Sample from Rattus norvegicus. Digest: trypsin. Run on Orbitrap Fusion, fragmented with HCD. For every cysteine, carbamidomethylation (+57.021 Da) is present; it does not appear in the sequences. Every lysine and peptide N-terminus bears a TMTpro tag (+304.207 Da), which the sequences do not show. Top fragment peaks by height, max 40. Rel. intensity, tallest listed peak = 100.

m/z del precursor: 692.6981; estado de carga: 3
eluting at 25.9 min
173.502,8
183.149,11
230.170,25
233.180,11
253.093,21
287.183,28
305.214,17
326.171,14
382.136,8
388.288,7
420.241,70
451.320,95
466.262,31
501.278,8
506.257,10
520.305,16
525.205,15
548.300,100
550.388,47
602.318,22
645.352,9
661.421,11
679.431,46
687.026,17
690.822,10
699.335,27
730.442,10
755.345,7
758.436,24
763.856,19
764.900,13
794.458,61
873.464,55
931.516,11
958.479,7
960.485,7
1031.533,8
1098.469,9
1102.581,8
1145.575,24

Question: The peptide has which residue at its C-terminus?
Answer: Lysine, K.

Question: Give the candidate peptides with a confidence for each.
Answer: DQPIDTGNHDEVK [0.99]

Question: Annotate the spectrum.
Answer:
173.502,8 [unassigned]
183.149,11 [unassigned]
230.170,25 [unassigned]
233.180,11 [unassigned]
253.093,21 [int. HD]
287.183,28 [unassigned]
305.214,17 [tag ion]
326.171,14 [int. PID]
382.136,8 [int. HDE]
388.288,7 [unassigned]
420.241,70 [b1+]
451.320,95 [y1+]
466.262,31 [y5++]
501.278,8 [unassigned]
506.257,10 [unassigned]
520.305,16 [a2+]
525.205,15 [unassigned]
548.300,100 [b2+]
550.388,47 [y2+]
602.318,22 [y8++]
645.352,9 [b3+]
661.421,11 [y3-H2O+]
679.431,46 [y3+]
687.026,17 [precursor-NH3+++]
690.822,10 [b10-NH3++]
699.335,27 [b10++]
730.442,10 [a4+]
755.345,7 [b11-NH3++]
758.436,24 [b4+]
763.856,19 [b11++]
764.900,13 [y11++]
794.458,61 [y4+]
873.464,55 [b5+]
931.516,11 [y5+]
958.479,7 [unassigned]
960.485,7 [unassigned]
1031.533,8 [b7+]
1098.469,9 [unassigned]
1102.581,8 [y7+]
1145.575,24 [b8+]

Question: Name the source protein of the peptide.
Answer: Spectrin repeat containing nuclear envelope protein 1 (Syne1, A0ABK0LEP2), residues 1142 to 1154; the same sequence is also encoded elsewhere (other genes: 2).

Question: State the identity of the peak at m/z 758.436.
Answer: For m/z 758.436, the assignment is b4+: the first 4 residues (DQPI), charge 1+.

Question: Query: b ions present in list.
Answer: b1, b2, b3, b4, b5, b7, b8, b10 and b11.